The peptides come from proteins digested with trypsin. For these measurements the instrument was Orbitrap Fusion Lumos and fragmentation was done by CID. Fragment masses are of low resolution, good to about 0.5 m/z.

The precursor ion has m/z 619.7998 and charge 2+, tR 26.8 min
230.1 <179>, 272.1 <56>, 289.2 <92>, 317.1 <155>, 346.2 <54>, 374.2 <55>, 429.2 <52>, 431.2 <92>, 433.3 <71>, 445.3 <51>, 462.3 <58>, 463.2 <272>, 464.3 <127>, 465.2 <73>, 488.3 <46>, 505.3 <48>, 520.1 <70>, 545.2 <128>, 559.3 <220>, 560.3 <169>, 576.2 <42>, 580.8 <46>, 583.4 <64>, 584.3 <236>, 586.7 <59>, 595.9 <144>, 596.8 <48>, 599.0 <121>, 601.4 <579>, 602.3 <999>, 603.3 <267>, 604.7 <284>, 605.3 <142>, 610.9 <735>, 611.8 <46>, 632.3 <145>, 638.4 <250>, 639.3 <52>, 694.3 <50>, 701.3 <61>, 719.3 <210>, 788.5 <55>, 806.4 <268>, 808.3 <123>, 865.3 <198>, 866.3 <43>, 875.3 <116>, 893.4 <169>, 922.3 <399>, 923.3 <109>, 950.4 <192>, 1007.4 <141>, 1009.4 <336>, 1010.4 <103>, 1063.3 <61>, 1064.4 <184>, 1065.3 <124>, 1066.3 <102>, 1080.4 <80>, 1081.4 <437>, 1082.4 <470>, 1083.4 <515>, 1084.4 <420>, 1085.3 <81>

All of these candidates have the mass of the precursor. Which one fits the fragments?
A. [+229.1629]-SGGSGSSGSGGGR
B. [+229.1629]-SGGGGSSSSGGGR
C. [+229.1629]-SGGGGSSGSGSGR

(B)

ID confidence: near certain, 99%
Peak annotations: 272.1 (y3-17); 289.2 (a1 or y3); 317.1 (b1); 374.2 (b2); 431.2 (b3); 488.3 (b4); 520.1 (y6); 545.2 (b5); 610.9 (parent-18(2+)); 632.3 (b6); 694.3 (y8); 701.3 (b7-18); 719.3 (b7); 788.5 (b8-18); 806.4 (b8); 808.3 (y10); 865.3 (y11); 866.3 (y11+i); 875.3 (b9-18); 893.4 (b9); 922.3 (y12); 923.3 (y12+i); 950.4 (b10); 1007.4 (b11); 1064.4 (b12); 1065.3 (b12+i)